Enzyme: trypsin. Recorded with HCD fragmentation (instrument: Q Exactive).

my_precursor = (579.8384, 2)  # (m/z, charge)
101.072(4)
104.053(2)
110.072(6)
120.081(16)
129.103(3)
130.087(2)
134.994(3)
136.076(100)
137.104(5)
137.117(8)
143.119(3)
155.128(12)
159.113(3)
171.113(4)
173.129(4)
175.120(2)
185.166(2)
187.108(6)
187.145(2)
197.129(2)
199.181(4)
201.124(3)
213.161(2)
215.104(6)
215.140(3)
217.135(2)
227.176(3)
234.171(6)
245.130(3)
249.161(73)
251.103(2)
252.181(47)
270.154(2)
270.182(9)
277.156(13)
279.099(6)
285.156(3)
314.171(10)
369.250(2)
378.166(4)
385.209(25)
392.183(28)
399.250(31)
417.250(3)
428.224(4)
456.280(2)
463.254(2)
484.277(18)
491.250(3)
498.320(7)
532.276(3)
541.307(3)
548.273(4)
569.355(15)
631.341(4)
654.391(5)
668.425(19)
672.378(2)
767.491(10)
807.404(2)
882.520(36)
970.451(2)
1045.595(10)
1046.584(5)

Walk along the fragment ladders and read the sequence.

The neutral mass of the precursor (m/z 579.8384, 2+) is 1157.662 Da.

y-ion ladder, read starting at the C-terminus, from H2O plus a proton (19.018):
y1 155.128: +136.110 = K(+8.01)
y2 252.181: +97.053 = P
y3 399.250: +147.069 = F
y4 498.320: +99.070 = V
y5 569.355: +71.035 = A
y6 668.425: +99.070 = V
y7 767.491: +99.066 = V
y8 882.520: +115.029 = D
The whole peptide (MH+) lies 276.15 above the last y ion, matching a gap that could be L/I + Y

b series, reading in from the N-terminus, initial value a proton (1.007):
b2 277.156: +276.149 = a gap that could be L/I + Y
b3 392.183: +115.027 = D
b4 491.250: +99.067 = V

Combined: <gap 276.149>DVVAVFPK(+8). These steps give only the mass of each gap.

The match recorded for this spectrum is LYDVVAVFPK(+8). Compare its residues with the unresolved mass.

276.149 = LY (calculated 276.147)
Calculated mass 1157.658 Da; observed 1157.662 Da.

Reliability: 0.99
Peak annotations:
* 155.128 = y1 +K(+8)
* 252.181 = y2 +P
* 399.250 = y3 +F
* 498.320 = y4 +V
* 569.355 = y5 +A
* 668.425 = y6 +V
* 767.491 = y7 +V
* 882.520 = y8 +D
* 277.156 = b2 +LY
* 392.183 = b3 +D
* 491.250 = b4 +V
* 137.117 = y1-H2O
* 234.171 = y2-H2O
* 249.161 = a2
* 463.254 = a4
* 143.119 = int VA-CO
* 171.113 = int VA
* 187.108 = int DV-CO
* 215.104 = int DV
* 217.135 = int FP-CO
* 245.130 = int FP
* 251.103 = int YD-CO
* 270.182 = int VVA
* 279.099 = int YD
* 314.171 = int DVV
* 369.250 = int VVAV
* 378.166 = int YDV
* 385.209 = int DVVA
* 417.250 = int VAVF
* 120.081 = immonium F
* 136.076 = immonium Y